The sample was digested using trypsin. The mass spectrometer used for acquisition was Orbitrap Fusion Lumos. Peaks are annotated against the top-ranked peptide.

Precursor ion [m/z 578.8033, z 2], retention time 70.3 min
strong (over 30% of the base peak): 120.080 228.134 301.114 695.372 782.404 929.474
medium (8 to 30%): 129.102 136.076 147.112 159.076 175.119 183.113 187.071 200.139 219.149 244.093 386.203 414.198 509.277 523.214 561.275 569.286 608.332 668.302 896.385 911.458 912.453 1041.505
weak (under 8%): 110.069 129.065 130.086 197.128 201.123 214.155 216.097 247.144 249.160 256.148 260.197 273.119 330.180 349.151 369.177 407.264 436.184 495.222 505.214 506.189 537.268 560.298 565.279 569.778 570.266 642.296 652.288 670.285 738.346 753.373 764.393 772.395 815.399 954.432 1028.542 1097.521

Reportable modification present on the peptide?
No reportable modification.

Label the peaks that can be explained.
y1 at 147.11 | y2 at 260.20 | y3 at 407.26 | y6 at 695.37 | y7 at 782.40 | y8 at 929.47 | y9 at 1028.54 | b2 at 129.07 | b3 at 228.13 | y1-H2O at 129.10 | y1-NH3 at 130.09 | y7-H2O at 764.39 | y8-H2O at 911.46 | y8-NH3 at 912.45 | a3 at 200.14 | internal-VF-CO at 219.15 | internal-VF at 247.14 | internal-SNF at 349.15 | internal-SSNF at 436.18 | immonium F at 120.08

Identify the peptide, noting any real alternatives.
GAVFSSSNFIK
ID confidence: probable
Not ruled out: GAVFSSSNFLK (outside chance)

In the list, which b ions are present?
b2 and b3.